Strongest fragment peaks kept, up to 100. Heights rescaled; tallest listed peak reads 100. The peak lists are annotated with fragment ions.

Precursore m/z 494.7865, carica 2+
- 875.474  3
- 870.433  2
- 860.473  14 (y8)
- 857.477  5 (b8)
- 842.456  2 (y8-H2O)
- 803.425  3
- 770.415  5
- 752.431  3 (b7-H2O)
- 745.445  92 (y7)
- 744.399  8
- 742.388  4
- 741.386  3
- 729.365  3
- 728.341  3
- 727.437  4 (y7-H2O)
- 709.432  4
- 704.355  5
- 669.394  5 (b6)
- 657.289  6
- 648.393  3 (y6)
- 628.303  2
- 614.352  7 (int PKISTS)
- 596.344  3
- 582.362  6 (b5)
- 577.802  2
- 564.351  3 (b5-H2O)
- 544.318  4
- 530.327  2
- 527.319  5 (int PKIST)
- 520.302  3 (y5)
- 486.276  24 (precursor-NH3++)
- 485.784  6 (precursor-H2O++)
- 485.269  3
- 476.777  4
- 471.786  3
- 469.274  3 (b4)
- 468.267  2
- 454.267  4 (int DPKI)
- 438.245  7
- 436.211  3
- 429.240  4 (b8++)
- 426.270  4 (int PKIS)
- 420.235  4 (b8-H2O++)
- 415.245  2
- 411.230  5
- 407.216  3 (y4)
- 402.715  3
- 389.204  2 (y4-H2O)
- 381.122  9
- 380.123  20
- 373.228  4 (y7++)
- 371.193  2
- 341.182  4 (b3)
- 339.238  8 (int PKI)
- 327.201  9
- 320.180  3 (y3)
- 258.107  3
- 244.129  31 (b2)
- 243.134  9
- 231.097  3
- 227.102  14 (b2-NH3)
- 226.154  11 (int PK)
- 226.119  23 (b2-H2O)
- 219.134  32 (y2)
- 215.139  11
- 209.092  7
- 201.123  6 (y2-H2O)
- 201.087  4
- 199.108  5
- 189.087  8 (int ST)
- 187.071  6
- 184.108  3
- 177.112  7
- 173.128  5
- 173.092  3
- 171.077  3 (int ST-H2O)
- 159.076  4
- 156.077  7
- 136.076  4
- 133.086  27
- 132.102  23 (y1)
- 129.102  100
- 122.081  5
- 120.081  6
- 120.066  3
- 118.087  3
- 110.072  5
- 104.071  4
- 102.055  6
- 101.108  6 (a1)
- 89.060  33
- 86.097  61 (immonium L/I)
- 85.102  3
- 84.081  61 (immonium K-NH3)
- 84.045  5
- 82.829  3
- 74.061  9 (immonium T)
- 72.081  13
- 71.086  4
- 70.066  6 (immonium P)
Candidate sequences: {"KDPKISTSL": "99%"}
Modifications: none | Molecular formula: C43H77N11O15 | Monoisotopic mass: 987.5601 Da | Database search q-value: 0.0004 | Observed mass: 987.558 Da

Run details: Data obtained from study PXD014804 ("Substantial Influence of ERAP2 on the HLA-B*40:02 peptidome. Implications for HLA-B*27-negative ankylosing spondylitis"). The sample derives from Homo sapiens. Experimental condition: strain: HMy2.C1R transfected with HLA-B*40:02; material: B lymphoblastoid cells; extract: HLA class I-bound peptides (W6/32 immunoaffinity, acid elution). These are peptides measured without any protease digest. Instrument = Q Exactive; fragmentation = HCD.